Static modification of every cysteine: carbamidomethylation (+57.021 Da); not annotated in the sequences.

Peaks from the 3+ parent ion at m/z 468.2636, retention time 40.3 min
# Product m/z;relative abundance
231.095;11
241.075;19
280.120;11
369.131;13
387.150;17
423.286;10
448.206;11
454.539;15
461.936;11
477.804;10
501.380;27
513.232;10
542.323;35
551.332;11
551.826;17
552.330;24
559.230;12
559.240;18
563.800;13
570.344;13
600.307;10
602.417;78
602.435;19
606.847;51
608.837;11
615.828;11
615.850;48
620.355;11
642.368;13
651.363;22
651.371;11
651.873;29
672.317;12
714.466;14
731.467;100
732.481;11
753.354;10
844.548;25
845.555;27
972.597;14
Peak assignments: 501.380 [y(4)] | 602.417 [y(5) +T] | 731.467 [y(6) +E] | 844.548 [y(7) +I] | 972.597 [y(8) +Q] | 551.332 [y(9)^2 +E] | 615.850 [y(10)^2 +E] | 651.371 [y(11)^2 +A] | 559.240 [b(5)] | 672.317 [b(6) +I] | 477.804 [y(8)-18^2] | 542.323 [y(9)-18^2] | 606.847 [y(10)-18^2] | 642.368 [y(11)-18^2] | 231.095 [internal-ET] | 387.150 [internal-EEQ] | 845.555 [y(7) M+1]
Putative peptide: TAEEQIETILKK (prob. 0.99)
Molecular formula: C61H107N15O22
Theoretical neutral mass: 1401.7715 Da
Precursor mass error: -1.8 ppm
Intensity explained: 61%
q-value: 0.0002
Protein: Ribosome maturation protein SDO1 (NEF87_002552, A0ABY6HV81)
Precursor neutral mass: 1401.769 Da
Residues whose order the peaks leave open: I9-K12

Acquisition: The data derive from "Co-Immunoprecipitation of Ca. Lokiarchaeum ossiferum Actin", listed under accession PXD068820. The biological material was derived from Candidatus Lokiarchaeum ossiferum. Sample details: material: formaldehyde-crosslinked cell lysate; treatment: anti-Lokiactin antibody pull-down; extract: immunoprecipitation, on-bead digest. The protease used was trypsin. The measurements were made on timsTOF HT.